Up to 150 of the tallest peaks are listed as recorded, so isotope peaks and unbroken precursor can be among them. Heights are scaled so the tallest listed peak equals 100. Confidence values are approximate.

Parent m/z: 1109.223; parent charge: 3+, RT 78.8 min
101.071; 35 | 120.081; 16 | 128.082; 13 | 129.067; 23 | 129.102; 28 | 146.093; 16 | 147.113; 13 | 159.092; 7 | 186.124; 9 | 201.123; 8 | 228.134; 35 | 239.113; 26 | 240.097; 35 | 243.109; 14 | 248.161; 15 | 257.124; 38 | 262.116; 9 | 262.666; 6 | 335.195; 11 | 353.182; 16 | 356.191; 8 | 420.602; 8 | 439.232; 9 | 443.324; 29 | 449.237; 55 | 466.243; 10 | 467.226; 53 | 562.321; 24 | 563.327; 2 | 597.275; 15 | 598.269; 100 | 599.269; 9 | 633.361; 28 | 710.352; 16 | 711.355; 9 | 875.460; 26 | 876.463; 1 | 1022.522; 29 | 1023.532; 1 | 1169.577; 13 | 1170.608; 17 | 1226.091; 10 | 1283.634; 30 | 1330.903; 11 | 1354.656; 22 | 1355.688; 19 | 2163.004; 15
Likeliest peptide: QQLNMIEEGKQNSSLASLANFFNQAINSTK (0.90)
Elemental formula: C142H229N41O49S
Intensity explained: 83%
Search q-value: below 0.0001
Precursor neutral mass: 3324.647 Da
Peak annotations: 147.113: y1; 248.161: y2; 335.195: y3; 449.237: y4; 562.321: y5; 633.361: y6; 875.460: y8; 1022.522: y9; 1169.577: y10; 1283.634: y11; 1354.656: y12; 1170.608: y22^2+; 257.124: b2; 1226.091: b22^2+; 129.102: y1-18; 159.092: y3-18^2+; 239.113: b2-18; 240.097: b2-17; 353.182: b3-17; 466.243: b4-18; 467.226: b4-17; 597.275: b5-18; 598.269: b5-17; 710.352: b6-18; 101.071: a1; 186.124: GK internal; 201.123: SL internal; 228.134: LN internal; 243.109: QN internal; 356.191: QLN internal; 120.081: imm F; 563.327: y5 isotope; 599.269: b5-17 isotope; 711.355: b6-18 isotope; 876.463: y8 isotope; 1023.532: y9 isotope

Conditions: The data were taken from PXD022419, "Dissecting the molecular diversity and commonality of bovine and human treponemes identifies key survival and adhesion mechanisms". Conditions of this sample: material: cell pellet. Digestion protease: trypsin. The instrument in this experiment was Q Exactive.